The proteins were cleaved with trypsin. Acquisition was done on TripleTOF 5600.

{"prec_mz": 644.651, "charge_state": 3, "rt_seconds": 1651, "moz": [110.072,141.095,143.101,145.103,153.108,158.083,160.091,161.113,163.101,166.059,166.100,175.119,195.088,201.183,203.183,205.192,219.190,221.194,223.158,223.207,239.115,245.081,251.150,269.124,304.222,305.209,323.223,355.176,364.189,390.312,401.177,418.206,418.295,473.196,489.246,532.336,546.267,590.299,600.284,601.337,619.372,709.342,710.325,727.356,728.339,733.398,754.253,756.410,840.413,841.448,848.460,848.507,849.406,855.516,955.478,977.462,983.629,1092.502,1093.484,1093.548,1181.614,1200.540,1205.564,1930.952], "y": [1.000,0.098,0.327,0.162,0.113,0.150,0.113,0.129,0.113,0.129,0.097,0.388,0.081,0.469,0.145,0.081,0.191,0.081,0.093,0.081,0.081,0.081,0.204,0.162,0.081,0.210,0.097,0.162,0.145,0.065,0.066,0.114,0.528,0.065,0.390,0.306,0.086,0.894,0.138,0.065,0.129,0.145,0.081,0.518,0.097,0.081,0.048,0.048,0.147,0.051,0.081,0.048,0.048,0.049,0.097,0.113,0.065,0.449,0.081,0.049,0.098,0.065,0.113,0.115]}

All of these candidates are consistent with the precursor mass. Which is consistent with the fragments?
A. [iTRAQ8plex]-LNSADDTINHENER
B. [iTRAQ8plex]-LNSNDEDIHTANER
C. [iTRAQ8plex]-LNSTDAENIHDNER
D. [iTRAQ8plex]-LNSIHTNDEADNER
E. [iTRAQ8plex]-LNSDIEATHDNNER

B: [iTRAQ8plex]-LNSNDEDIHTANER. Count the b and y ions that match: 5 for A, 10 for B, 5 for C, 5 for D and 5 for E.

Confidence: 99%
Ion assignments: y1 (175.119), y3 (418.206), y4 (489.246), y5 (590.299), y6 (727.356), y8 (955.478), b1 (418.295), b2 (532.336), b3 (619.372), b7 (1092.502), y3-NH3 (401.177), y6-H2O (709.342), y6-NH3 (710.325), y6-H2O++ (355.176), internal IH-CO (223.158), internal HT (239.115), internal IH (251.150), H immonium (110.072)